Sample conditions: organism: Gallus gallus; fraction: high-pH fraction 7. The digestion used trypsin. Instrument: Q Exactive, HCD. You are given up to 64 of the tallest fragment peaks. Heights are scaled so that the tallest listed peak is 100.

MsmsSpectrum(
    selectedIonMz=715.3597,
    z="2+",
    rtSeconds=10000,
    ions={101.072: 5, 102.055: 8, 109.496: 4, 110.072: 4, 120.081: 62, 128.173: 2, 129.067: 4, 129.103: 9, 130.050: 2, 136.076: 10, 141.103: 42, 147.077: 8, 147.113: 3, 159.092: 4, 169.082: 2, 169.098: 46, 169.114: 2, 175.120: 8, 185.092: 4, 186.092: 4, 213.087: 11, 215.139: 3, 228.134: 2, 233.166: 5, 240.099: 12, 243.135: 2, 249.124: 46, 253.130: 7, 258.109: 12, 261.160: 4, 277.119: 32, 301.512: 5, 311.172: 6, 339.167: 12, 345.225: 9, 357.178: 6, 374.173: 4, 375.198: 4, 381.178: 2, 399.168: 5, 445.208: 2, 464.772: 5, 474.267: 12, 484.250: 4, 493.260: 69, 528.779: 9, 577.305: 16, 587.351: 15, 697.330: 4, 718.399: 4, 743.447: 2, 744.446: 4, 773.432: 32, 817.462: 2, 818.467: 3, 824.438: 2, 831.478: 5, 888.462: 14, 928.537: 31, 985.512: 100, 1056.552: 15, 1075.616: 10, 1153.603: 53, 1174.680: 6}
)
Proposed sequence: FEPAPDWLEGLR
Probability: 0.99
Also possible: none found
Calculated mass: 1428.7038 Da; Precursor mass error: +0.8 ppm; Source protein: Histone-lysine N-methyltransferase 2D (KMT2D, A0A8V0ZTY1); Species: Gallus gallus; Observed mass: 1428.705 Da; Residues whose order the peaks leave open: F1-E2, G10-L11
What each peak is:
mz,ion
985.512,y8
493.260,y8(2+)
120.081,imm(F)
1153.603,y10
169.098,internal PA
249.124,a2
141.103,internal PA-CO
773.432,y6
277.119,b2
577.305,y10(2+)
1056.552,y9
587.351,y5
888.462,y7
474.267,y4
213.087,internal PD
528.779,y9(2+)
345.225,y3
175.120,y1
102.055,imm(E)
399.168,internal PDW
374.173,b3
159.092,imm(W)
185.092,internal PD-CO
484.250,y8-H2O(2+)
215.139,internal LE-CO
445.208,b4
381.178,internal PAPD
243.135,internal LE